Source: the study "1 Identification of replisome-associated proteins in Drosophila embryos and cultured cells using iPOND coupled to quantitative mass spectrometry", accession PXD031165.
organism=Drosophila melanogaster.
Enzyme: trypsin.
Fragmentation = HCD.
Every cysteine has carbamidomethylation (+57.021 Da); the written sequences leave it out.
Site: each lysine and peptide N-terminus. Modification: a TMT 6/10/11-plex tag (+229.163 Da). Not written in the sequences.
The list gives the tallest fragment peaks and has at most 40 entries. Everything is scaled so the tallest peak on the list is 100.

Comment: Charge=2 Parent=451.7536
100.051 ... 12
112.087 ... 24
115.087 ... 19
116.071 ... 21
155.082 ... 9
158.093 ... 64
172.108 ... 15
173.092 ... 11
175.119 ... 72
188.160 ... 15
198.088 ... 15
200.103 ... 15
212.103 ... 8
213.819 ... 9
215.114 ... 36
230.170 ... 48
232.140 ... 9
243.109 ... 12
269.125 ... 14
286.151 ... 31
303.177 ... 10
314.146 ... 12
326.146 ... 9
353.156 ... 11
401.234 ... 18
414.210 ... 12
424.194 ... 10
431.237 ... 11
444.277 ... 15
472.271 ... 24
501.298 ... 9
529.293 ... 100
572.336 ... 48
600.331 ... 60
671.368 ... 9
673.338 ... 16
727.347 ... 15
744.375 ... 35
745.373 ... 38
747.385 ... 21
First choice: GGGAGAAGR
Confidence in the match: 99%
Mods: only the fixed ones | Calculated mass: 901.4933 Da | Mass error: -0.7 ppm | Order not shown by the fragments: G1-G3
Fragment assignments:
175.119: y1 +R
232.140: y2 +G
303.177: y3 +A
431.237: y5 +GA
401.234: b3 +GGG
472.271: b4 +A
529.293: b5 +G
600.331: b6 +A
671.368: b7 +A
158.093: y1-NH3
215.114: y2-NH3
286.151: y3-NH3
414.210: y5-NH3
444.277: a4
501.298: a5
572.336: a6
200.103: internal-AGA
243.109: internal-GGAG
112.087: Imm-R-NH3
230.170: tag ion